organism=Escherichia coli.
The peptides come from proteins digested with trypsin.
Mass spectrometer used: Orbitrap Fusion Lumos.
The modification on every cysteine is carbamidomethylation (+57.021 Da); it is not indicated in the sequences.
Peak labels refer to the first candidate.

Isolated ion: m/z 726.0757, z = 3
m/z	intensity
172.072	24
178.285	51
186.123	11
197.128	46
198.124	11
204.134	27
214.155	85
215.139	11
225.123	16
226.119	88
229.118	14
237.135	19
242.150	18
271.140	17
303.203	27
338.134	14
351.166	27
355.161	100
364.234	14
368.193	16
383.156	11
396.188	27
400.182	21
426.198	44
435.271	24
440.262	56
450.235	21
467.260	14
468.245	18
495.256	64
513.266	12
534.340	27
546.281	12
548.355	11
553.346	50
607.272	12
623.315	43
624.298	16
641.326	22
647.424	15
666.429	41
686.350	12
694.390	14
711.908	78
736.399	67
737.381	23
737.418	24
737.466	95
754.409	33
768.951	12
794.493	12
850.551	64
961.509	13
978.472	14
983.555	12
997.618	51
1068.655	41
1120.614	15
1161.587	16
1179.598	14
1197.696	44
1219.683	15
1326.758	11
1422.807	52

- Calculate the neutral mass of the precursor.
  M = (m/z − 1.00728) × 3 = 2175.205 Da.

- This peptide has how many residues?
  20 residues long.

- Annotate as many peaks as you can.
  172.07 -> internal GN, 186.12 -> y2-H2O, 198.12 -> internal PQ-CO, 204.13 -> y2, 214.16 -> a2, 225.12 -> b2-NH3, 226.12 -> internal PQ, 229.12 -> internal VE, 237.14 -> internal HV, 242.15 -> b2, 271.14 -> internal GNV, 303.20 -> y3, 355.16 -> internal PQE, 364.23 -> internal ILH, 396.19 -> b4-NH3, 400.18 -> internal GNVE, 426.20 -> internal PQEA, 435.27 -> internal AILH, 440.26 -> y4, 468.25 -> internal ELPQ, 495.26 -> b5-NH3, 553.35 -> y5, 623.32 -> b6-H2O, 624.30 -> b6-NH3, 641.33 -> b6, 666.43 -> y6, 686.35 -> internal PQEAFL, 711.91 -> y13²⁺, 736.40 -> b7-H2O, 737.38 -> b7-NH3, 737.47 -> y7, 754.41 -> b7, 850.55 -> y8, 961.51 -> b9-H2O, 997.62 -> y9, 1068.66 -> y10, 1161.59 -> b11-H2O, 1179.60 -> b11, 1197.70 -> y11, 1422.81 -> y13

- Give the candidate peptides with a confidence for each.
  QIGNVELPQEAFLAILHVGK
Posterior probability: 99%
Competing matches: none in contention

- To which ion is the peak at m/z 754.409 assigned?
  Ion b7 is the peak at m/z 754.409: the first 7 residues (QIGNVEL), charge 1+.

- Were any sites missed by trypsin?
  No, none.